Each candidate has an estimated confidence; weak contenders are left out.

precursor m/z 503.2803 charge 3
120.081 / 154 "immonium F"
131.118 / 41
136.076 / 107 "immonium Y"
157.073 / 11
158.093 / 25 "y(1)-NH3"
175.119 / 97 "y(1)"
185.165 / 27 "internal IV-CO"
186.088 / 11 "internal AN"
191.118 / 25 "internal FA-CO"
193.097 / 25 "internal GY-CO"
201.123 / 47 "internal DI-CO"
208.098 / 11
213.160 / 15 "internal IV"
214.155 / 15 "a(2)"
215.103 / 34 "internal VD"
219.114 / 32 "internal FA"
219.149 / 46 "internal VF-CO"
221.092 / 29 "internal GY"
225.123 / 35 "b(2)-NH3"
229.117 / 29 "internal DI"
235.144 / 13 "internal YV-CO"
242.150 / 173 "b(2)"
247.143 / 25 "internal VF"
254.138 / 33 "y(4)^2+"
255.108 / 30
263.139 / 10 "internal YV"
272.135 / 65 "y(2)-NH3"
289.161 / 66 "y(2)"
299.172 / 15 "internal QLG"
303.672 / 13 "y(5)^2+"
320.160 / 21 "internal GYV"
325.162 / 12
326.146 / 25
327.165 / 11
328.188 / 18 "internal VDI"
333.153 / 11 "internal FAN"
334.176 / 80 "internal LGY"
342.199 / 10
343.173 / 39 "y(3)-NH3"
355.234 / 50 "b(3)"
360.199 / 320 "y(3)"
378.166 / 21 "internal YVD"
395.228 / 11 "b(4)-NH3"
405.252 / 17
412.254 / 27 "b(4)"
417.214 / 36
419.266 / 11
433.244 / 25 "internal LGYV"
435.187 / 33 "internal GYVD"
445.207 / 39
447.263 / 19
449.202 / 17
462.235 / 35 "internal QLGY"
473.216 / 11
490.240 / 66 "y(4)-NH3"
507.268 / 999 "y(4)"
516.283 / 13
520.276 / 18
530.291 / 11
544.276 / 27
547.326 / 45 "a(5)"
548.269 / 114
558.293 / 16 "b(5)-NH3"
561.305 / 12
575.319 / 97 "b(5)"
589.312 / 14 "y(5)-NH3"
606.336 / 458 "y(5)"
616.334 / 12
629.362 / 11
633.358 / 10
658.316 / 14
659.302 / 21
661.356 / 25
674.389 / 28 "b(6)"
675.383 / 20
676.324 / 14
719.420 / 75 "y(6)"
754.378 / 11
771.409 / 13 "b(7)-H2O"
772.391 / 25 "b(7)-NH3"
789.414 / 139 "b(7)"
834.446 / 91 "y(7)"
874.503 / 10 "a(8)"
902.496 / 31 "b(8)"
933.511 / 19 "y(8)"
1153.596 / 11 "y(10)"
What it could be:
* LQLGYVDIVFANR (99%)
PTMs: none
Molecular formula: C70H110N18O19
Calculated mass: 1506.8195 Da
Share of listed intensity explained: 86%
Source protein: Voltage-gated potassium channel subunit beta-3 (KCNAB3, O43448)
Taxon: Homo sapiens
Order taken from the database: L1-Q2

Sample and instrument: The sample was obtained from Homo sapiens. Protease for the digest: trypsin. Precursor fragmentation: HCD.